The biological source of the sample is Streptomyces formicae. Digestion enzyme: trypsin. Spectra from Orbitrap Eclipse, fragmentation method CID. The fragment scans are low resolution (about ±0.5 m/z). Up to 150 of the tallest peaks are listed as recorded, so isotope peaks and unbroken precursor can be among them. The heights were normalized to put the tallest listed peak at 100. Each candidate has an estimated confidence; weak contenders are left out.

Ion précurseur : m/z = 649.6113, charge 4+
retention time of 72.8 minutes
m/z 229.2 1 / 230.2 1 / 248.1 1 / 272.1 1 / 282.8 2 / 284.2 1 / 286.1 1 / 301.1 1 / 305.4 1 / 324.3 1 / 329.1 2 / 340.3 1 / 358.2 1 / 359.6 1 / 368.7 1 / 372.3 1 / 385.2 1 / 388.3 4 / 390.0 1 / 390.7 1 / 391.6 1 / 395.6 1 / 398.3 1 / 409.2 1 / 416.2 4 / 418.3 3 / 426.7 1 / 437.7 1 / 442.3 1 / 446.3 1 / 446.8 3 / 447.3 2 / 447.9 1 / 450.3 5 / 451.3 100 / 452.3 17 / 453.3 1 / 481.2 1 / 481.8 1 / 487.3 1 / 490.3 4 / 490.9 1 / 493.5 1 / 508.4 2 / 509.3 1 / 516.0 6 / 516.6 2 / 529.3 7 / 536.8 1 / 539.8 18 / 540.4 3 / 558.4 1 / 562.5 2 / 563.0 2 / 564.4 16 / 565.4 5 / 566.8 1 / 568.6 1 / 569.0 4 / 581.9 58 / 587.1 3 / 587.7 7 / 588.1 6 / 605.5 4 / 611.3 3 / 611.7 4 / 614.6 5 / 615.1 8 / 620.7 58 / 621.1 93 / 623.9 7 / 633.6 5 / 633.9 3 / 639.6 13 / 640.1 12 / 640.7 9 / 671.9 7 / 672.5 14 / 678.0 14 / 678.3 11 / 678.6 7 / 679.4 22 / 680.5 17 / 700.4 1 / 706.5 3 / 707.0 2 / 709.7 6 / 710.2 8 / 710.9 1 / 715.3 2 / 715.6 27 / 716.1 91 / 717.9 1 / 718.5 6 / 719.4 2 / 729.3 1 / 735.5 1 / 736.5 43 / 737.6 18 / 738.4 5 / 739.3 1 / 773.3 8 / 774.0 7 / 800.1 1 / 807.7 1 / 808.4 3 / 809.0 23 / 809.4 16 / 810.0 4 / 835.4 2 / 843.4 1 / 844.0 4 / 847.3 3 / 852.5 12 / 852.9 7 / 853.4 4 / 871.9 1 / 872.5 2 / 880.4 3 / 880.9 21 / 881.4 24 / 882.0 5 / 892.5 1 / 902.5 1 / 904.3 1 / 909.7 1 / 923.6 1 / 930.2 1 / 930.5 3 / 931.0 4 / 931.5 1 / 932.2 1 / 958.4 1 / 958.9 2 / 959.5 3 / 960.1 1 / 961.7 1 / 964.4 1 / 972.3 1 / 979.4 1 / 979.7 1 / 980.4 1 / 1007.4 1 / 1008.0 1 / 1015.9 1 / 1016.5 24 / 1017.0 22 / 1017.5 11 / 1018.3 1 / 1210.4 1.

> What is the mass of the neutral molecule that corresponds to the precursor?
2594.416 Da, i.e. (m/z − 1.00728) × 4.

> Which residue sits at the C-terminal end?
It is lysine (K).

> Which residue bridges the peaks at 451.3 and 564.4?
The residue matching the gap of 113.1 is leucine or isoleucine (L/I), residue mass 113.1.

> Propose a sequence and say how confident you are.
[TMTpro]-DK[TMTpro]YGTWDAASGVGDLK[TMTpro] (0.99)

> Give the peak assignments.
446.8 [y(6)++], 451.3 [y(1)], 452.3 [y(1) isotope], 490.3 [y(7)++], 564.4 [y(2)], 565.4 [y(2) isotope], 679.4 [y(3)], 718.5 [y(4)-H2O], 719.4 [y(4)-H2O isotope], 736.5 [y(4)], 737.6 [y(4) isotope], 773.3 [b(8)++], 809.0 [b(9)++], 852.5 [b(2) or b(10)++], 881.4 [b(11)++], 930.5 [b(12)++], 1016.5 [b(14)++]

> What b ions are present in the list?
b8, b9, b11, b12 and b14.

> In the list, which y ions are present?
y1, y2, y3, y4, y6 and y7.

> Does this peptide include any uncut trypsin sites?
Missed sites: 1, after K2.